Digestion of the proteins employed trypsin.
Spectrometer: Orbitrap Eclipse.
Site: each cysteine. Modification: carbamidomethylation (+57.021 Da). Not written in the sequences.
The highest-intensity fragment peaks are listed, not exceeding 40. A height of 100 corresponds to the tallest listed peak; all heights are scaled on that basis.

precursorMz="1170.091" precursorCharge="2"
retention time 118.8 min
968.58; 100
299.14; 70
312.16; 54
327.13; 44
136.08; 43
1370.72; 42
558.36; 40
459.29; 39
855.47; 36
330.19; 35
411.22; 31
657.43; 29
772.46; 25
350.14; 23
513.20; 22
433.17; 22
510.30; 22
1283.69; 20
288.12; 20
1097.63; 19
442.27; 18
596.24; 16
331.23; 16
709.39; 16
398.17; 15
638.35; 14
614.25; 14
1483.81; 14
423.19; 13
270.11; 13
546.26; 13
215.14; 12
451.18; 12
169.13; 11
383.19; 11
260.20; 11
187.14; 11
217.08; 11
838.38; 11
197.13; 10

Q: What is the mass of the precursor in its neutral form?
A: The expression (m/z − 1.00728) × 2 evaluates to 2338.167 Da.

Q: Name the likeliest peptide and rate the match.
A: {"YYADTIELSDAEPVDVVQALK": "99%"}

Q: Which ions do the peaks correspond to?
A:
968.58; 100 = y9
299.14; 70 = a2
312.16; 54 = int(PVD)
327.13; 44 = b2
136.08; 43 = imm(Y)
1370.72; 42 = y13
558.36; 40 = y5
459.29; 39 = y4
855.47; 36 = ?
330.19; 35 = ?
411.22; 31 = int(PVDV)
657.43; 29 = y6
772.46; 25 = y7
350.14; 23 = int(YAD)
513.20; 22 = b4
433.17; 22 = ?
510.30; 22 = int(PVDVV)
1283.69; 20 = y12
288.12; 20 = int(ADT)
1097.63; 19 = y10
442.27; 18 = y4-17
596.24; 16 = b5-18
331.23; 16 = y3
709.39; 16 = ?
398.17; 15 = b3
638.35; 14 = int(PVDVVQ)
614.25; 14 = b5
1483.81; 14 = y14
423.19; 13 = ?
270.11; 13 = int(ADT-18)
546.26; 13 = ?
215.14; 12 = int(TI)
451.18; 12 = int(YADT)
169.13; 11 = int(PV-28)
383.19; 11 = ?
260.20; 11 = y2
187.14; 11 = int(TI-28)
217.08; 11 = int(DT)
838.38; 11 = ?
197.13; 10 = int(PV)

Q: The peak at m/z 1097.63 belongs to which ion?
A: The annotation at m/z 1097.63 is y10, which stands for the last 10 residues (EPVDVVQALK), charge 1+.

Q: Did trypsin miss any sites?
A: The peptide contains none.

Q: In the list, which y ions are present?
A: y2, y3, y4, y5, y6, y7, y9, y10, y12, y13 and y14.

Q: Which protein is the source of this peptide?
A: Inositol-3-phosphate synthase (ino1, P9WKI1), residues 115 to 135.